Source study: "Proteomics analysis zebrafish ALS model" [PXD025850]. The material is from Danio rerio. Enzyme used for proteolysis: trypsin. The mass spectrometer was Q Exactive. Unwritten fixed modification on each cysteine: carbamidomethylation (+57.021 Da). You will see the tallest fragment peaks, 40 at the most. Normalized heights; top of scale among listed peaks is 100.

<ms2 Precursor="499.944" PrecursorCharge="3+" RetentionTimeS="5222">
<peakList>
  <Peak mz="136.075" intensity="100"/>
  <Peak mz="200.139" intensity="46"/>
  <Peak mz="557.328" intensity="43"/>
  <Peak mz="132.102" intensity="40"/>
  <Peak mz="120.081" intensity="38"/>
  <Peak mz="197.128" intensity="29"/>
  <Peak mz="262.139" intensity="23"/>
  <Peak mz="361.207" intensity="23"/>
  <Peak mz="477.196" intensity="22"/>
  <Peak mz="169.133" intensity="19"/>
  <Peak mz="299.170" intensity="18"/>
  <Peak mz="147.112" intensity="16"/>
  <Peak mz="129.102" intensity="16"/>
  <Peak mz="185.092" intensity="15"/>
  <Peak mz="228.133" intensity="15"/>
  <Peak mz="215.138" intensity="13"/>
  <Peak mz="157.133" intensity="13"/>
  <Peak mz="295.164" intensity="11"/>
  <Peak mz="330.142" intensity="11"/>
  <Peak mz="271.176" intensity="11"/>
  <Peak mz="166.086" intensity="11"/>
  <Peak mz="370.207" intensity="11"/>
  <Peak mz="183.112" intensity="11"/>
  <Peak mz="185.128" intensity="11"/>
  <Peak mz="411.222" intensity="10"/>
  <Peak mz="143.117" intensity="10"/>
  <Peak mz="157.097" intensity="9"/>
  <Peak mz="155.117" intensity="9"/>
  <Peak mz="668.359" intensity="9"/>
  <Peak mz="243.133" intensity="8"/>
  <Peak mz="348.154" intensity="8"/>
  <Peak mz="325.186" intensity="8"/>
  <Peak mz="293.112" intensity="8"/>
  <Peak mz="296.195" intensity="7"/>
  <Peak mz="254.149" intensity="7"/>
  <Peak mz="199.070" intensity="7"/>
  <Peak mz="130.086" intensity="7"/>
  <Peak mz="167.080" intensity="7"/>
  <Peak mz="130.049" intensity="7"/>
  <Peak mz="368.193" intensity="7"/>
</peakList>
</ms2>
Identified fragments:
| m/z | ion |
|---|---|
| 557.328 | y5 |
| 262.139 | y2 |
| 361.207 | y3 |
| 299.170 | b4 |
| 147.112 | y1 |
| 129.102 | y1-H2O |
| 228.133 | internal-GGL |
| 157.133 | a2 |
| 271.176 | a4 |
| 185.128 | b2 |
| 411.222 | internal-PVVD |
| 668.359 | y6-H2O |
| 296.195 | internal-PVV |
| 130.086 | y1-NH3 |
Assignment: IAGGLASELEPVVDK - 0.90
Cleavages seen: 6 of 14; Source protein: Apolipoprotein A-II (apoa2, B3DFP9); Organism: Danio rerio; Observed mass: 1496.810 Da; Order not fixed by the main ion series: I1-A2, L5-E10, P11-V12